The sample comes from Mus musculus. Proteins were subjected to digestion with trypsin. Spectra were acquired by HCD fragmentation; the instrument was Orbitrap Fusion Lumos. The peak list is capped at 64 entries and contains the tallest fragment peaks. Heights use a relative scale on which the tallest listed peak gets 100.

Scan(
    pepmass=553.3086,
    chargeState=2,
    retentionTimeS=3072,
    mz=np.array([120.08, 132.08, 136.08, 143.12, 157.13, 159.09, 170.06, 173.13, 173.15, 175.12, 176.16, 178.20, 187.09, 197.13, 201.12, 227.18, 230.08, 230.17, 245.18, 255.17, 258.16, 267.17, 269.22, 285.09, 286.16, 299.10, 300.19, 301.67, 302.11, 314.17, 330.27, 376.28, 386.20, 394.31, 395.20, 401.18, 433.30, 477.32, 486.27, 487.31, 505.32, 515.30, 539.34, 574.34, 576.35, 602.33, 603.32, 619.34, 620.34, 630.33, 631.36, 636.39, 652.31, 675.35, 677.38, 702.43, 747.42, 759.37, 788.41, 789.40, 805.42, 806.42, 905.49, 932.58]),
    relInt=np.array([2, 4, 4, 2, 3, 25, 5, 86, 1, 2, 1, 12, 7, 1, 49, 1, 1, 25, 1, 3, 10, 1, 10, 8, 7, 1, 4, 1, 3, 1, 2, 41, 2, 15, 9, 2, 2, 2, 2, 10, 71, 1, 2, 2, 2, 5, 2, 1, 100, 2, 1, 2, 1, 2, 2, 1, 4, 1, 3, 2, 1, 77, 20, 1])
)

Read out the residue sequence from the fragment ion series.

The precursor has m/z 553.3086 and charge 2+, which gives a neutral mass of 1104.603 Da.

y ladder, read from the C-terminal end, beginning with water plus a proton (19.018):
y1 376.28: +357.26 = K(+229.16)
y2 505.32: +129.04 = E
y3 620.34: +115.02 = D
y4 806.42: +186.08 = W
y5 905.49: +99.07 = V
Remaining mass between the last y ion and MH+: 200.12 = a gap (could be L/I + S, or T + V, in either order)

b series | from N-terminus | start H+ (1.007):
b2 201.12: +200.11 = a gap (could be L/I + S, or T + V, in either order)
b3 300.19: +99.07 = V
b4 486.27: +186.08 = W
Delta mass, final b ion to full peptide (MH+ minus water): 601.33 = a gap (residues unknown)

Partial sequence: [gap 200.11]VWDEK(tmt).

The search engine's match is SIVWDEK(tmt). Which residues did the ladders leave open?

SI weighs 200.116, for the gap of 200.11.
Its calculated mass is 1104.602 Da, and the precursor gives 1104.603.

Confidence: very high, 98%
Annotated peaks: Imm-W (159.09), a2 (173.13), b2 (201.12), intact tag (230.17), int VW-CO (258.16), int VW (286.16), b3 (300.19), int WD (302.11), y1 (376.28), y4-NH3^2 (395.20), int VWD (401.18), b4 (486.27), y2-H2O (487.31), y2 (505.32), y3-H2O (602.33), y3-NH3 (603.32), y3 (620.34), y4-H2O (788.41), y4-NH3 (789.40), y4 (806.42), y5 (905.49)